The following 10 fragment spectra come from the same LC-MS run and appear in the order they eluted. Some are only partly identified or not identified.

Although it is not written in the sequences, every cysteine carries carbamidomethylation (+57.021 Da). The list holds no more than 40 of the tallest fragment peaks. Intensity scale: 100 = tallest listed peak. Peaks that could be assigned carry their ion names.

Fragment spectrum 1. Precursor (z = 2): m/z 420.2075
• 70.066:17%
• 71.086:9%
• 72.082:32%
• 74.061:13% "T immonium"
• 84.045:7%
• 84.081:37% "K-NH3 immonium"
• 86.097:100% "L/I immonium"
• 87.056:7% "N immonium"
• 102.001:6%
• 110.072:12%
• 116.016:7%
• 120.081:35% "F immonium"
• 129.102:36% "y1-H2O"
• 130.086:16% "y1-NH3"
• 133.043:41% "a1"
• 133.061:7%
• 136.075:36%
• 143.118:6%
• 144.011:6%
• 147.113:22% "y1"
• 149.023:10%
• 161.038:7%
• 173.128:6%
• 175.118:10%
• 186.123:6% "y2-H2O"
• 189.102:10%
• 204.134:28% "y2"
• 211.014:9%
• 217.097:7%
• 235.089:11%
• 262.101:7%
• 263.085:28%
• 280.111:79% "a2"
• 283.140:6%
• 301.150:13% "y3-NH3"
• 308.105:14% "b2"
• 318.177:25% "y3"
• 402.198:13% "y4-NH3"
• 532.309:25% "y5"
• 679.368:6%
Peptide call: CFITNGK
Match confidence: probable
Chemical formula: C36H58N10O11S | Mass error: -0.3 ppm | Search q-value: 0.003 | Precursor neutral mass: 838.400 Da

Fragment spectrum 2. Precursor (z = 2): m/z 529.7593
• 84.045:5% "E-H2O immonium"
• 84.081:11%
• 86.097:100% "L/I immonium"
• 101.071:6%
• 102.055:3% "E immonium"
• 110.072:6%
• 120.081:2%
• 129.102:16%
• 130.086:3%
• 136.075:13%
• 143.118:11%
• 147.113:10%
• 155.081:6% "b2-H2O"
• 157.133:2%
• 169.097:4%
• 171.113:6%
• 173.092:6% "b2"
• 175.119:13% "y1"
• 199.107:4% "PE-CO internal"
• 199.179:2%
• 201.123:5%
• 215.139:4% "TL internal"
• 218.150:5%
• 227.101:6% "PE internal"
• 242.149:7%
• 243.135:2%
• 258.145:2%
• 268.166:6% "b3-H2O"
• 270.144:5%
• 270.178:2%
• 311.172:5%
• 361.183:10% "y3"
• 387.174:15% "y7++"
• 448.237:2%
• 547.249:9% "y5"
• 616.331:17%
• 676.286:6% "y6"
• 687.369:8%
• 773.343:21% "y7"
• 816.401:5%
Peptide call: ATLPEADGER
Match confidence: probable
Chemical formula: C43H71N13O18 | Mass error: +0.0 ppm | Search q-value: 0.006 | Precursor neutral mass: 1057.504 Da

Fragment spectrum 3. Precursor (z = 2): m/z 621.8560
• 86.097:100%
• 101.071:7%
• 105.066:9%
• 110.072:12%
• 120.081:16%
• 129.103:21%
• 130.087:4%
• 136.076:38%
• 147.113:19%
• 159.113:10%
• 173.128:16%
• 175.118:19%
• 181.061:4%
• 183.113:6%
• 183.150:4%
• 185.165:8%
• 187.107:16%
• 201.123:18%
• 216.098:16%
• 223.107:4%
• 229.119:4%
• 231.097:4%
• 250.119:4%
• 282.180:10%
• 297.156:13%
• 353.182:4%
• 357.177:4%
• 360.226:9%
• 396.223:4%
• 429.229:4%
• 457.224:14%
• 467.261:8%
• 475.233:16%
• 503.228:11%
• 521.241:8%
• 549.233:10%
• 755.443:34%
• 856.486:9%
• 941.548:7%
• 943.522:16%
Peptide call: no reliable match
Precursor neutral mass: 1241.697 Da

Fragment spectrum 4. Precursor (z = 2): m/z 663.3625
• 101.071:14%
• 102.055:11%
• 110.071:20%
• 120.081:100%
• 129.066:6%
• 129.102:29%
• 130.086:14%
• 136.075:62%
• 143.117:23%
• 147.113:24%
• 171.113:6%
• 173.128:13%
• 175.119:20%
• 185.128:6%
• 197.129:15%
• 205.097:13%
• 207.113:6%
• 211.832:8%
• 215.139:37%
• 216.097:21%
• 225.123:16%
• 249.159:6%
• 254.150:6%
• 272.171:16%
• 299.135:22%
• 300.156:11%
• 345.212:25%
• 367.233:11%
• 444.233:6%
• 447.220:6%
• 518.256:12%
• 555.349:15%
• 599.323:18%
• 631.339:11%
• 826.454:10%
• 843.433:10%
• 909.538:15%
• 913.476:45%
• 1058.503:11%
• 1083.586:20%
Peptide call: no peptide assigned
Precursor neutral mass: 1324.710 Da

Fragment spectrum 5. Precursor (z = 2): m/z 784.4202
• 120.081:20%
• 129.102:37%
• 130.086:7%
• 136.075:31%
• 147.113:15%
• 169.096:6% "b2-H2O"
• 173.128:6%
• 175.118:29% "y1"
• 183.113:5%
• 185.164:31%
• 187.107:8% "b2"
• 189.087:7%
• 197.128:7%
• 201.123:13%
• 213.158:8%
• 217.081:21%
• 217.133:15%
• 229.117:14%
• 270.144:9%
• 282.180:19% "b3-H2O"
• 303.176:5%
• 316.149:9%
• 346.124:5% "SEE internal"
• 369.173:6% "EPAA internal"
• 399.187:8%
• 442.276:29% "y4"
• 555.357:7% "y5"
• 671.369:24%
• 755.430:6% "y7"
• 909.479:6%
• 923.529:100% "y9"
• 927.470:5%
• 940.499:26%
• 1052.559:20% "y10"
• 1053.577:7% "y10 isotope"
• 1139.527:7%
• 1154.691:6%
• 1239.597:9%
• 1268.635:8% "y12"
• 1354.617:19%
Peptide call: VSLSEEPAAEIPVAR
Match confidence: confident
Chemical formula: C68H114N18O24 | Mass error: +0.3 ppm | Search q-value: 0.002 | Precursor neutral mass: 1566.826 Da

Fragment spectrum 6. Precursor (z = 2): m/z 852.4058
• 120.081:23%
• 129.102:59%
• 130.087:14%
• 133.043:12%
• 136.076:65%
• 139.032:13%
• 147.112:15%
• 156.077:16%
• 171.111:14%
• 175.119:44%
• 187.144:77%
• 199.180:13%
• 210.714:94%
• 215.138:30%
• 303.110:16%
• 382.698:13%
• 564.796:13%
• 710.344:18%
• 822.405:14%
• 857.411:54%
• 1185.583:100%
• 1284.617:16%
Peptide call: none found
Precursor neutral mass: 1702.797 Da

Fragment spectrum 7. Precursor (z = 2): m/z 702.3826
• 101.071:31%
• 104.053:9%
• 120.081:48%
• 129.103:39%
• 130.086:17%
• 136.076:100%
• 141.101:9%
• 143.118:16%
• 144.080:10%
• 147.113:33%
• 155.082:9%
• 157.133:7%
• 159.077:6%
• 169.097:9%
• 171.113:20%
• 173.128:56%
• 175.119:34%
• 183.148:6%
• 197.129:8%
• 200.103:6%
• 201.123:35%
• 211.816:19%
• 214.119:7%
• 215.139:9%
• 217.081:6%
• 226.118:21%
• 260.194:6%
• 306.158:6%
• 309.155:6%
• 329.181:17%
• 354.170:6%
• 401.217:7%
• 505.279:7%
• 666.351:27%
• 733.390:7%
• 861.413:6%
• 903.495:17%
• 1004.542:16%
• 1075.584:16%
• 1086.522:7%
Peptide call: unidentified
Precursor neutral mass: 1402.751 Da

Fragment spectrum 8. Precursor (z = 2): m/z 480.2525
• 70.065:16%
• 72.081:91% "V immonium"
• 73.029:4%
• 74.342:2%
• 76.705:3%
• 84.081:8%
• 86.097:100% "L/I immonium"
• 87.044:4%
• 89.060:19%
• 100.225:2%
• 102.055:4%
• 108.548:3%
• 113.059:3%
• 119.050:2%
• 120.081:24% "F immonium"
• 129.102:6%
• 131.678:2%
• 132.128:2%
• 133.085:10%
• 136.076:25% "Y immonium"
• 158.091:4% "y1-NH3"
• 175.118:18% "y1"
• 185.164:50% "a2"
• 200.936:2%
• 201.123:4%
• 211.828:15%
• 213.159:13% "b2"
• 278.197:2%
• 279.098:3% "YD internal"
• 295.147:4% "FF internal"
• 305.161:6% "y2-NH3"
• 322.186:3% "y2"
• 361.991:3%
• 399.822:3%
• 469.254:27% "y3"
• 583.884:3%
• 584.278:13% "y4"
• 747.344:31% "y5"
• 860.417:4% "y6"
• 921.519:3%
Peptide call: VLYDFFR
Match confidence: confident
Chemical formula: C48H66N10O11 | Mass error: -0.8 ppm | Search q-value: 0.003 | Precursor neutral mass: 958.490 Da

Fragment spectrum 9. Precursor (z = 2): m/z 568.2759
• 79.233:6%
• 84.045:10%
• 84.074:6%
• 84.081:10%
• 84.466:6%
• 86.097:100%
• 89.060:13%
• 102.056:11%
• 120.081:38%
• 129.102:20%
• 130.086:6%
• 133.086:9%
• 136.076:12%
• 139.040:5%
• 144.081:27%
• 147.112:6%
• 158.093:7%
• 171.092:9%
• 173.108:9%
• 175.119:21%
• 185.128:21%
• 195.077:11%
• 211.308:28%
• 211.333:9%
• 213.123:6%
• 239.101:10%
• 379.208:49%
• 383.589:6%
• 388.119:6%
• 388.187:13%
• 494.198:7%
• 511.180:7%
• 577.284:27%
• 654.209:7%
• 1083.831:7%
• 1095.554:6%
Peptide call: none found
Precursor neutral mass: 1134.537 Da

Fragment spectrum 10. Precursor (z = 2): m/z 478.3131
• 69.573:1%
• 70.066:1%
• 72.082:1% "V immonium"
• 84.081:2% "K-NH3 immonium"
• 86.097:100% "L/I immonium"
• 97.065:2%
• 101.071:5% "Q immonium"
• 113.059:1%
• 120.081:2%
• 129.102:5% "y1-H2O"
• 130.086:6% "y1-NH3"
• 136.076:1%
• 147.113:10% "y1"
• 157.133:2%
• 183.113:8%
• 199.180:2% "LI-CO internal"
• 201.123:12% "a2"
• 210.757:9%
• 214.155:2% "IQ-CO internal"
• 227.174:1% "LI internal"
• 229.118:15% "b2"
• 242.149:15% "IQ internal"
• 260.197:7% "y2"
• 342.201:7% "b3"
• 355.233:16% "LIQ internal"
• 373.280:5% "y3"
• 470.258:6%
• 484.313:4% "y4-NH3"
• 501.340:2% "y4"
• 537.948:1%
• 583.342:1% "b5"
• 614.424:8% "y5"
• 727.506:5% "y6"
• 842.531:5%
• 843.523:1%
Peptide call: EVLIQLLK
Match confidence: probable
Chemical formula: C45H82N10O12 | Mass error: +0.3 ppm | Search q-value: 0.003 | Precursor neutral mass: 954.612 Da

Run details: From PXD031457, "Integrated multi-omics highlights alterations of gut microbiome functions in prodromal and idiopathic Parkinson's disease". The proteins were cleaved with trypsin. Data acquired on Q Exactive HF.